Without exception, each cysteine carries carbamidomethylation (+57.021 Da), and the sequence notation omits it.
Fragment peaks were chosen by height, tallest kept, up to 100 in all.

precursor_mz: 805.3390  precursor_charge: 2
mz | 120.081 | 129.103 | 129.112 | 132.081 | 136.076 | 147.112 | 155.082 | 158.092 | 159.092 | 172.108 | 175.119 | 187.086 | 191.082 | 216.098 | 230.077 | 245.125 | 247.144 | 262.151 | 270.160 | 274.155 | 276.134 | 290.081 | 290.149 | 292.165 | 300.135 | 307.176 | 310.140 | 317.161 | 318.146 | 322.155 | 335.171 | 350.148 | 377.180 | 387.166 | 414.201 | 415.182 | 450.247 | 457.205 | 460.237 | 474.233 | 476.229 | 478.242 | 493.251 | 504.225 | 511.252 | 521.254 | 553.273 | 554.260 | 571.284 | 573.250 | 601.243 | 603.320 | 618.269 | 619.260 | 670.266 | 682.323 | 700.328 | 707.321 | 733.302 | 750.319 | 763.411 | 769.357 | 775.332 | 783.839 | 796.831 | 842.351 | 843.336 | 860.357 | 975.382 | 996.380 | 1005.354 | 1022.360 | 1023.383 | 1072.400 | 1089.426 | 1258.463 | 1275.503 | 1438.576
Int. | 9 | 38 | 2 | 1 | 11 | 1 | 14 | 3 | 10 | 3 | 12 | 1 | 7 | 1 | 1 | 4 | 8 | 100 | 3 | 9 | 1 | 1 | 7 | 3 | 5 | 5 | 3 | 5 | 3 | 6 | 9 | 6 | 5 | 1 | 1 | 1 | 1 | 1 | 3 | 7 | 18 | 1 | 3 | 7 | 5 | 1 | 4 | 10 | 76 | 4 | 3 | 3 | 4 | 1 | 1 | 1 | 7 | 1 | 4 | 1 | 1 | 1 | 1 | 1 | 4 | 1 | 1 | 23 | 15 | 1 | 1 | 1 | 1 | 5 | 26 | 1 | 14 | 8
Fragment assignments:
y1	175.119
y2	262.151
y3	377.180
y4	474.233
y5	571.284
y6	700.328
y7	860.357
y8	975.382
y9	1089.426
y10	1275.503
y11	1438.576
b1	172.108
b2	335.171
b3	521.254
b5	750.319
y1-17	158.092
y2-17	245.125
y4-17	457.205
y5-18	553.273
y5-17	554.260
y6-18	682.323
y7-18	842.351
y7-17	843.336
y9-17	1072.400
y10-17	1258.463
b2-18	317.161
b2-17	318.146
b3-17	504.225
b4-17	618.269
b5-17	733.302
b7-17	1022.360
a2	307.176
a3	493.251
prec-17^2	796.831
int ND	230.077
int CE	290.081
int PPD	310.140
int YW-28	322.155
int YW	350.148
imm. R	129.112
imm. Y	136.076
imm. W	159.092
Best hit: (carb)-KYWNDCEPPDSR
Reliability: 0.99
PTMs: carbamylation on the N-terminus
Chemical formula: C68H96N20O24S
Monoisotopic mass: 1608.6627 Da
Precursor error: +0.5 ppm
Source protein: Histidine-rich glycoprotein (HRG, P04196)
Residues: 84-95
Residues the ladder does not order: none

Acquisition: Sampled organism(s): Homo sapiens. Sample details: material: lung tissue; clinical group: lung squamous cell carcinoma tumor; method: label-free LC-MS/MS, Q Exactive, basic reversed-phase fractionation; fraction: bRPLC fraction 01. Proteolysis: trypsin. Fragmentation was carried out by HCD.